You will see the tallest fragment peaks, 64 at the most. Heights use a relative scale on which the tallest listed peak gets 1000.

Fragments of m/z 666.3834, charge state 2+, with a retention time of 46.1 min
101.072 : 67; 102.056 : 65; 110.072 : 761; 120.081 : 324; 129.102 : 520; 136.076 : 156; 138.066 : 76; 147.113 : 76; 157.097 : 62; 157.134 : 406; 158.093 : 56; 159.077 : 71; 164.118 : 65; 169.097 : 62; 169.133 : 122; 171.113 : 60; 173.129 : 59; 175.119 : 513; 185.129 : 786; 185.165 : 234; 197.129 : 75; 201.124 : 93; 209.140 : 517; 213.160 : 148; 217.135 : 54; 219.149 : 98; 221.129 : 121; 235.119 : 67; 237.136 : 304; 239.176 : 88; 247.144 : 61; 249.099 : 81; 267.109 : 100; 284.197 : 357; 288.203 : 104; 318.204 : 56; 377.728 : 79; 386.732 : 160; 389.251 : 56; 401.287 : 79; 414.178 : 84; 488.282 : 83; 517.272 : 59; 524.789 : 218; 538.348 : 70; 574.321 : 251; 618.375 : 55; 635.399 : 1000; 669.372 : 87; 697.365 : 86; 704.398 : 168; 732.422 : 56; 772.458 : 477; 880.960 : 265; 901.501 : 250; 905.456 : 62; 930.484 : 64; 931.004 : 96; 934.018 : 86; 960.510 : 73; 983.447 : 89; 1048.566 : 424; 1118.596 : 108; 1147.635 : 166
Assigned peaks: 175.119: y1 +R | 288.203: y2 +L | 401.287: y3 +I | 538.348: y4 +H | 635.399: y5 +P | 318.204: y5²⁺ | 772.458: y6 +H | 386.732: y6²⁺ | 901.501: y7 +E | 1048.566: y8 +F | 524.789: y8²⁺ | 1147.635: y9 +V | 574.321: y9²⁺ | 185.129: b2 +AL | 284.197: b3 +V | 697.365: b6 +FEH | 158.093: y1-NH3 | 618.375: y5-NH3 | 157.134: a2 | 669.372: a6 | 185.165: int LV-CO | 213.160: int LV | 219.149: int VF-CO | 235.119: int HP | 247.144: int VF | 249.099: int EH-H2O | 267.109: int EH | 414.178: int FEH | 102.056: E immonium | 110.072: H immonium | 120.081: F immonium
Peptide: ALVFEHPHILR
Conf.: very strong
Modified residues: none
Formula: C63H98N18O14
Bonds covered: 9 of 10
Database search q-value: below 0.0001
Source protein: Serine/threonine protein kinase (MXAN_4434, Q1D418)
Organism: Myxococcus xanthus
Neutral mass: 1330.752 Da
Residues the ladder does not order: A1-L2

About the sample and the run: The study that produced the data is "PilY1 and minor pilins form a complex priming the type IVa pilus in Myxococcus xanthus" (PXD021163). The biological material was derived from Myxococcus xanthus DK 1622. Sample details: strain: DK1622 derivative. Digestion was done with trypsin. The instrument in this experiment was Q Exactive.